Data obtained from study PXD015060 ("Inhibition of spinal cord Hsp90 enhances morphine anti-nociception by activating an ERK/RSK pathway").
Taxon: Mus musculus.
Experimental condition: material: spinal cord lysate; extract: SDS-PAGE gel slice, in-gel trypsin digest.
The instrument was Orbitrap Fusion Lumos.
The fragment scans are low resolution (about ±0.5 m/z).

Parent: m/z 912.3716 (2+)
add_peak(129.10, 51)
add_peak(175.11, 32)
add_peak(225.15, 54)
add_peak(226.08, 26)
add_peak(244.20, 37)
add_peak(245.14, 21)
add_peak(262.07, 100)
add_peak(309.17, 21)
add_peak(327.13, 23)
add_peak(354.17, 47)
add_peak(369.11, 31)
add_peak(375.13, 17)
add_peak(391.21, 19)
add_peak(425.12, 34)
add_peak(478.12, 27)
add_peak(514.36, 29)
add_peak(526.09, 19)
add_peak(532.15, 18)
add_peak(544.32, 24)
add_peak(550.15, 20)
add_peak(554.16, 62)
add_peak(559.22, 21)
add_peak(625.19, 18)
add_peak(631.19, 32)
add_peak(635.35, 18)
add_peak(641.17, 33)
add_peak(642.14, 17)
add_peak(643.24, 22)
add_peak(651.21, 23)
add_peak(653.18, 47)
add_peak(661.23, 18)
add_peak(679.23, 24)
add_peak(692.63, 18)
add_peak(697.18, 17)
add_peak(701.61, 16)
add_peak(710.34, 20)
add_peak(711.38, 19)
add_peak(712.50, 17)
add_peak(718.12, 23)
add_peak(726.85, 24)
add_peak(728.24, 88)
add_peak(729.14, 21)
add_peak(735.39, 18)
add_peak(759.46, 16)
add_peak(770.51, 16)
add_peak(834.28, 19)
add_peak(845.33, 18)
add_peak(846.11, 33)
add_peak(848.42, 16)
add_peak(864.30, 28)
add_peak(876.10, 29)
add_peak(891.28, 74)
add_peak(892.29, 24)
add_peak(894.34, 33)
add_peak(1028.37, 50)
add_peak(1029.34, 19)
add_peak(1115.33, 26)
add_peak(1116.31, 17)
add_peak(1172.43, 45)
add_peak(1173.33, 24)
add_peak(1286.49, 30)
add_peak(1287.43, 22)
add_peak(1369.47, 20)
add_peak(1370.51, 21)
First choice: DKM(ox)M(ox)NGSHYSYSESR
Reliability: good, 90%
Other contenders: KDM(ox)M(ox)NGSHYSYSESR (speculative, 5%)
PTMs: oxidation on M3 and oxidation on M4 | Calculated mass: 1822.7250 Da | Precursor mass error: +2.0 ppm | Explained intensity: 38% | Bonds covered: 11 of 14
Assignments, taking the likeliest candidate: y1+ 175.11, b2+ 244.20, y2+ 262.07, y3+ or b3+ 391.21, y4+ 478.12, y5+ 641.17, y5+ isotope 642.14, y6+ 728.24, y6+ isotope 729.14, y7+ 891.28, y7+ isotope 892.29, y8+ 1028.37, y8+ isotope 1029.34, y9+ 1115.33, y9+ isotope 1116.31, y10+ 1172.43, y10+ isotope 1173.33, y11+ 1286.49, y11+ isotope 1287.43